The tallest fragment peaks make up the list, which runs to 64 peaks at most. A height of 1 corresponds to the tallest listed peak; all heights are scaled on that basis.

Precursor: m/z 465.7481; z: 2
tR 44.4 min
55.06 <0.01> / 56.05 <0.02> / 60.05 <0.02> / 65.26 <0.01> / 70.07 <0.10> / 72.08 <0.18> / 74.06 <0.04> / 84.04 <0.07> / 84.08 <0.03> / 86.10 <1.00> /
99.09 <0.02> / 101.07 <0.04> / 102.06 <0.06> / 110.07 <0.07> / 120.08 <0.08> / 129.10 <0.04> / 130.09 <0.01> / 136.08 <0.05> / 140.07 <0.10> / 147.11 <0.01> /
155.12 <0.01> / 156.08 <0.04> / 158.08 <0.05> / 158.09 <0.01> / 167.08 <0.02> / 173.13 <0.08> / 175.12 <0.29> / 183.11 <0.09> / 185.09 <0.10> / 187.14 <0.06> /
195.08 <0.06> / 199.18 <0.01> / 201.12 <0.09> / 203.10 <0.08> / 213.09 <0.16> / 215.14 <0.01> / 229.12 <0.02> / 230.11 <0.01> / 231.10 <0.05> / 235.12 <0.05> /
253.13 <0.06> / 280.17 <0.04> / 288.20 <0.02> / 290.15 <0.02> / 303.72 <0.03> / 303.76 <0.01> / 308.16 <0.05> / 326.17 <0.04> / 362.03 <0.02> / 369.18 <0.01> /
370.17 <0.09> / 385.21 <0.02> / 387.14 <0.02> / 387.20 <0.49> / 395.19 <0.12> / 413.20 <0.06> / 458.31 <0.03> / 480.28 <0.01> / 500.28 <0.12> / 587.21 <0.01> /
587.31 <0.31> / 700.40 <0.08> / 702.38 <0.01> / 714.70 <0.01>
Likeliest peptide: ETLSLPDR
How sure: 99%
Mods: none
Molecular formula: C39H67N11O15
Calculated mass: 929.4818 Da
Error: -0.2 ppm
Share of listed intensity explained: 69%
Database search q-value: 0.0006
Observed mass: 929.482 Da
Assigned peaks: y1 +R = 175.12, y2 +D = 290.15, y3 +P = 387.20, y4 +L = 500.28, y5 +S = 587.31, y6 +L = 700.40, b2 +ET = 231.10, y1-NH3 = 158.09, y3-NH3 = 370.17, b2-H2O = 213.09, b3-H2O = 326.17, b4-H2O = 413.20, a1 = 102.06, a2 = 203.10, int(LS-CO) = 173.13, int(LS-H2O) = 183.11, int(TL-CO) = 187.14, int(LS) = 201.12, int(TL) = 215.14, S immonium = 60.05, P immonium = 70.07, T immonium = 74.06, E-H2O immonium = 84.04, L/I immonium = 86.10

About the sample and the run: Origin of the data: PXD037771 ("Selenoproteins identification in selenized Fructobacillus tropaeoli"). The analysed material came from Fructobacillus tropaeoli. The study examines how the lactic acid bacterium Fructobacillus tropaeoli CRL 2034 makes selenoproteins. Cells were grown with 0 or 5 ppm selenium, and their cell-free extracts were separated by size-exclusion chromatography with selenium detection by ICP-MS. The main selenium peak was then digested and analysed by shotgun proteomics. Digestion of the proteins employed trypsin. The fragmentation method was HCD, and the measurements were made on Q Exactive HF.